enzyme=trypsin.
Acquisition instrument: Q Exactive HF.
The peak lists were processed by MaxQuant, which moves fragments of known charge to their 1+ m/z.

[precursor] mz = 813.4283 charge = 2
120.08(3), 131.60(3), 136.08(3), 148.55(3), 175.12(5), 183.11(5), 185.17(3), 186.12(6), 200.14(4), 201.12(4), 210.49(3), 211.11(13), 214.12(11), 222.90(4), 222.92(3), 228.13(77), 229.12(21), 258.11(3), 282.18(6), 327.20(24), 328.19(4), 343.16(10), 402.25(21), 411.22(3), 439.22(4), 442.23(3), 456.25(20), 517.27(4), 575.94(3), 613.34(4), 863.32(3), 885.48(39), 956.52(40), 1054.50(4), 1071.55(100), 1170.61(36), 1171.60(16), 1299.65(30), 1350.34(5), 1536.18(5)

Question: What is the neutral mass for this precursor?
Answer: (m/z − 1.00728) × 2 = 1624.842 Da.

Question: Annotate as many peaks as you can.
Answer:
175.12 y1 +R
402.25 y3 +LN
517.27 y4 +D
885.48 y8
956.52 y9 +A
1071.55 y10 +D
1170.61 y11 +V
1299.65 y12 +E
228.13 b2 +LN
327.20 b3 +V
456.25 b4 +E
211.11 b2-NH3
439.22 b4-NH3
200.14 a2
183.11 internal TV-H2O
186.12 internal NV-CO
201.12 internal TV
214.12 internal NV
229.12 internal VE
258.11 internal DAA
328.19 internal VEV
343.16 internal NVE
442.23 internal NVEV

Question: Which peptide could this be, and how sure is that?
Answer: LNVEVDAAPTVDLNR, 99%